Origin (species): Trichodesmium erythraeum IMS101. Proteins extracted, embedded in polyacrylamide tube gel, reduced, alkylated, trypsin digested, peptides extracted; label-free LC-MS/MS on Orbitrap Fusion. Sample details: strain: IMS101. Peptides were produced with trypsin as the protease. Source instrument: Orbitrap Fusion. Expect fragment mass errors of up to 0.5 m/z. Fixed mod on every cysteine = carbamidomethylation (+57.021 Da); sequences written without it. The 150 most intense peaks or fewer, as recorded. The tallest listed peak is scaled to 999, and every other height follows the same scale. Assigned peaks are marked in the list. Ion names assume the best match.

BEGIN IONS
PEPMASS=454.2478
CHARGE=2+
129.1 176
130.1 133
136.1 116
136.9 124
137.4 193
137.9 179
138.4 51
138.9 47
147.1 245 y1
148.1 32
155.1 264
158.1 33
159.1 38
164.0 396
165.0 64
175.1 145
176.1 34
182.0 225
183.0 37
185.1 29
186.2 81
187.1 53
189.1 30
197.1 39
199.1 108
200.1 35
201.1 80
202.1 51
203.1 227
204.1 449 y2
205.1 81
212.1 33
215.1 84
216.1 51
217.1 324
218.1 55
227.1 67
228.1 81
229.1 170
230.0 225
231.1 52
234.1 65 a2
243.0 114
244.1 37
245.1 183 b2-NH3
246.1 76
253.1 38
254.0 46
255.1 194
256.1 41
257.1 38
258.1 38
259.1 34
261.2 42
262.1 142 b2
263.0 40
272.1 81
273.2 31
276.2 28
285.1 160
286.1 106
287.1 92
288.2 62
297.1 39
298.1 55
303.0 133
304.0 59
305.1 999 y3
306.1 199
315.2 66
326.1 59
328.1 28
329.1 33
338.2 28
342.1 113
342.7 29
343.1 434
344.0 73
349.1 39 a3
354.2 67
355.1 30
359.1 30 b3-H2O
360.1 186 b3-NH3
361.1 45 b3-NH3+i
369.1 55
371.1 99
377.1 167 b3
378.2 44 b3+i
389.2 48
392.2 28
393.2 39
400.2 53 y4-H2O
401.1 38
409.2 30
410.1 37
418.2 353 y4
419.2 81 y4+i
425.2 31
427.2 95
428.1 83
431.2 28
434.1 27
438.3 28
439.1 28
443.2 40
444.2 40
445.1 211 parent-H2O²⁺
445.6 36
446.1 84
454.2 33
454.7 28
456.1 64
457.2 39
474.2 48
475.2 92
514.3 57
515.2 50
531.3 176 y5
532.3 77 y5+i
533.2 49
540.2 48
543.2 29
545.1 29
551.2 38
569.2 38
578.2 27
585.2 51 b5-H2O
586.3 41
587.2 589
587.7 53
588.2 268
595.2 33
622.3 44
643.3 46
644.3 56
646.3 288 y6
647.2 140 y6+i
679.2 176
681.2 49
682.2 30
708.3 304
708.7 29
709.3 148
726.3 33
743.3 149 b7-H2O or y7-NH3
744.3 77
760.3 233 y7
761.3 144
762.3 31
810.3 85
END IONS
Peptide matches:
1) FNDLITGK (prob. 99%)
PTMs: none
Calculated monoisotopic mass: 906.4811 Da
Precursor mass error: -0.0 ppm
Backbone bonds with an ion: 7 of 7
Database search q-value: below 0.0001
Species: Trichodesmium erythraeum
Precursor neutral mass: 906.481 Da